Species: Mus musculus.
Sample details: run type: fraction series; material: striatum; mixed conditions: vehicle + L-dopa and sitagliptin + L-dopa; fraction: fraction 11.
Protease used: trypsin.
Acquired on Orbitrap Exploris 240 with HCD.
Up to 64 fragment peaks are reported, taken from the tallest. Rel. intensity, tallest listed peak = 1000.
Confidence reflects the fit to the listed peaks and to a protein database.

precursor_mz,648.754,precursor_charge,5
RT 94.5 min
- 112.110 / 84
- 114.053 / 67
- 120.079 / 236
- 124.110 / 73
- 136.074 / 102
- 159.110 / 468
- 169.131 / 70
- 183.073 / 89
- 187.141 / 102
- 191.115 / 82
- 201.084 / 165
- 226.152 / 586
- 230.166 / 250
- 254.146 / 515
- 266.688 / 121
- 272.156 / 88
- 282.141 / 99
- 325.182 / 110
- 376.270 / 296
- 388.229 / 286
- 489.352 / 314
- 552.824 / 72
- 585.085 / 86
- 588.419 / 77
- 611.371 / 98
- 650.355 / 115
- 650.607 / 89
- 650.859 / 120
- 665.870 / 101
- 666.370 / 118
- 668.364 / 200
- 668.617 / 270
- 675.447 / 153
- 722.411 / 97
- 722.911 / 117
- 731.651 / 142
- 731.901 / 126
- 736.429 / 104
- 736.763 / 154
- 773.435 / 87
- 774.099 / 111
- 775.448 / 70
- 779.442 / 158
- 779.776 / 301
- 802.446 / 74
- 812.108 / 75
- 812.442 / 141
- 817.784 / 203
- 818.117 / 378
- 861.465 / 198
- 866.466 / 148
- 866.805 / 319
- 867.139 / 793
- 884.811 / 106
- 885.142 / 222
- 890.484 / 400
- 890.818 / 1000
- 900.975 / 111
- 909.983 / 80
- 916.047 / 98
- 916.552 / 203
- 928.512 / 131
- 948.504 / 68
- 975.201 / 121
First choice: (ac)-ASVGTLAFDEYGRPFLIIK(tmt)DQDRK(tmt) (0.90)
Mods: acetylation on the N-terminus, a TMT 6/10/11-plex tag on K19 and a TMT 6/10/11-plex tag on K24
Chemical formula: C142[13C]8H237N35[15N]2O42
Backbone bonds with an ion: 10 of 23
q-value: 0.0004
Protein match: T-complex protein 1 subunit epsilon (Cct5, P80316)
Protein positions: 2-25
Taxon: Mus musculus
Observed mass: 3238.734 Da
Peaks accounted for: 114.053 = b1, 120.079 = imm F, 136.074 = imm Y, 183.073 = b2-H2O, 201.084 = b2, 230.166 = whole tag, 266.688 = y2²⁺, 272.156 = a3, 282.141 = b3-H2O, 376.270 = y1, 388.229 = y4²⁺, 736.429 = y14³⁺, 736.763 = y14³⁺ iso1, 775.448 = y4, 779.442 = y15³⁺, 779.776 = y15³⁺ iso1, 817.784 = y16³⁺, 818.117 = y16³⁺ iso1, 866.805 = y17³⁺, 867.139 = y17³⁺ iso1, 916.047 = y11²⁺, 916.552 = y11²⁺ iso1